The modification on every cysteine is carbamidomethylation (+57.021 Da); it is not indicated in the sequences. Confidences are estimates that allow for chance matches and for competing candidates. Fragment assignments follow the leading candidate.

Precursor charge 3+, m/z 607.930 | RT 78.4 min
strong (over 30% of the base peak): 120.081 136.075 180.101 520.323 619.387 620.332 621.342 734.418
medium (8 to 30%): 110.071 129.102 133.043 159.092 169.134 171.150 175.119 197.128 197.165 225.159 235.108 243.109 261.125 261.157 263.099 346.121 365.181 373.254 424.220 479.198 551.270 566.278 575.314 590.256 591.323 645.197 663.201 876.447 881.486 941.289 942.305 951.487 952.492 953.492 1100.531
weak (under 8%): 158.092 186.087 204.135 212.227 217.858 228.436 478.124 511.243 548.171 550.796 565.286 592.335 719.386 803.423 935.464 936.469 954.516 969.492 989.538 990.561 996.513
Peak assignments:
120.081: F immonium
133.043: C(cam) immonium
136.075: Y immonium
158.092: a2
175.119: y1
186.087: b2
346.121: b3
373.254: y3
478.124: internal CDSD
520.323: y4
548.171: b5
619.387: y5
645.197: b6-H2O
663.201: b6
734.418: y6
881.486: y7
941.289: b8
996.513: y8
Candidate: NACDSDYDFDVFVVR - 99%
Modified residues: only the fixed ones; Calculated mass: 1820.7676 Da; Matched intensity: 43%; Backbone bonds with an ion: 11 of 14; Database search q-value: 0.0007; Protein match: NADH dehydrogenase [ubiquinone] flavoprotein 1, mitochondrial (Ndufv1, A0A8I6ALF5); Protein's organism: Rattus norvegicus; Observed mass: 1820.768 Da; Order not fixed by the main ion series: N1-A2, D4-S5

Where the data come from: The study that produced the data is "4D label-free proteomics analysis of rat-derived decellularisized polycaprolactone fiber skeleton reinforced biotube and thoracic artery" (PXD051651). This one is from Rattus norvegicus. Conditions of this sample: material: decellularized polycaprolactone fiber reinforced biotube. The peptides result from digestion with trypsin. Acquisition: HCD on Orbitrap Fusion.